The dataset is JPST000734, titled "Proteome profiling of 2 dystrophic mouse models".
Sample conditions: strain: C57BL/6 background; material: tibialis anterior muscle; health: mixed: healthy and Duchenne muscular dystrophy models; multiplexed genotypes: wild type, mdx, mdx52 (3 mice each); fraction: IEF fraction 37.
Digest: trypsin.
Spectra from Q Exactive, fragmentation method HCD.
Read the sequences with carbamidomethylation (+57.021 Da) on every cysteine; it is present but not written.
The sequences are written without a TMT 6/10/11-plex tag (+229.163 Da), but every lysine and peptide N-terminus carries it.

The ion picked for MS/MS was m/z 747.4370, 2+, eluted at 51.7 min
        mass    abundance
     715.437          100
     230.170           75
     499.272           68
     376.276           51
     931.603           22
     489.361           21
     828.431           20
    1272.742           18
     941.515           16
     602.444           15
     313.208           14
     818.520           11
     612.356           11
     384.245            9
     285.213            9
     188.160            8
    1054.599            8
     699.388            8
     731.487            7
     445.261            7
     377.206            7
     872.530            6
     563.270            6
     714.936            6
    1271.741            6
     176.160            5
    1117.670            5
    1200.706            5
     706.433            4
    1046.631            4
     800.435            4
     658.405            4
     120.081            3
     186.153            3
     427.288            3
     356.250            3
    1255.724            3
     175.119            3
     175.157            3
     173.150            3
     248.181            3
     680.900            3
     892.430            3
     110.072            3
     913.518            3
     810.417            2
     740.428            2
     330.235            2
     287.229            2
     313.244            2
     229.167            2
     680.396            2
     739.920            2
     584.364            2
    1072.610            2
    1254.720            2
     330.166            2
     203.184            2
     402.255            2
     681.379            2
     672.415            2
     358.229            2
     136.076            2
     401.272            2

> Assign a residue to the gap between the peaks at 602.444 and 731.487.
Spacing 129.043 -> glutamate (E), residue mass 129.043.

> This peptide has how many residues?
It contains 9 residues.

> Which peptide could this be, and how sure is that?
M(ox)ADLSELLK (prob. 99%)

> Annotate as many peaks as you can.
cleaved tag (230.17); int. LSE (330.17); y1 (376.28); b1 (377.21); b2-CH4SO (384.25); y2 (489.36); b3-CH4SO (499.27); b3 (563.27); y3 (602.44); b4-CH4SO (612.36); b5-CH4SO (699.39); precursor-CH4SO++ (715.44); y4 (731.49); y5 (818.52); b6-CH4SO (828.43); b6 (892.43); y6 (931.60); b7-CH4SO (941.52); y7 (1046.63); b8-CH4SO (1054.60); y8 (1117.67)

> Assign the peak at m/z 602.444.
The signal at m/z 602.444 corresponds to y3, namely the last 3 residues (LLK), charge 1+.